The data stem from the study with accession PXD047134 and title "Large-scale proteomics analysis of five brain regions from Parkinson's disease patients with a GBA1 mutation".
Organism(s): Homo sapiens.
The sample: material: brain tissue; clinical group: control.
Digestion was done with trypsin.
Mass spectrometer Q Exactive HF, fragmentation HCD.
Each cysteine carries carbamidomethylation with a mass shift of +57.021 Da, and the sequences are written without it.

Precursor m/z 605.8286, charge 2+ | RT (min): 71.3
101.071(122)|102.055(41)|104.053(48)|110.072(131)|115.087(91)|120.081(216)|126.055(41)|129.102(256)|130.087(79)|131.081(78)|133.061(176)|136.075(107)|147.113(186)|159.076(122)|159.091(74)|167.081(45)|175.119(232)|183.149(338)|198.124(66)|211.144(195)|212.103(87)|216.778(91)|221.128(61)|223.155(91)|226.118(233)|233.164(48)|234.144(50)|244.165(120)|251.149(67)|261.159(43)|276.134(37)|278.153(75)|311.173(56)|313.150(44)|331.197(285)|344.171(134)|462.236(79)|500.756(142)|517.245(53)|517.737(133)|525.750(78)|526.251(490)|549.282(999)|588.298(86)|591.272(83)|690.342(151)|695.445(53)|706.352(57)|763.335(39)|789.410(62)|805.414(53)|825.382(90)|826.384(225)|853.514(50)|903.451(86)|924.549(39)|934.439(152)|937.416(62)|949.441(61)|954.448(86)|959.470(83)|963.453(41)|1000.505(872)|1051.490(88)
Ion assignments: 175.119 y1 +R, 462.236 y4 +ESA, 591.272 y5 +E, 690.342 y6 +V, 789.410 y7 +V, 903.451 y8 +N, 1000.505 y9 +P, 500.756 y9++, 549.282 y10++ +P, 211.144 b2 +LP, 183.149 a2, 311.173 int PNV, 102.055 immonium E
Suggested sequence: LPPNVVEESAR
Confidence: very strong
Other contenders: none
Formula: C52H87N15O18 | Monoisotopic mass: 1209.6354 Da | Explained intensity: 39% | Bond coverage: 8 of 10 | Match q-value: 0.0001 | Observed mass: 1209.643 Da | Order taken from the database: E8-A10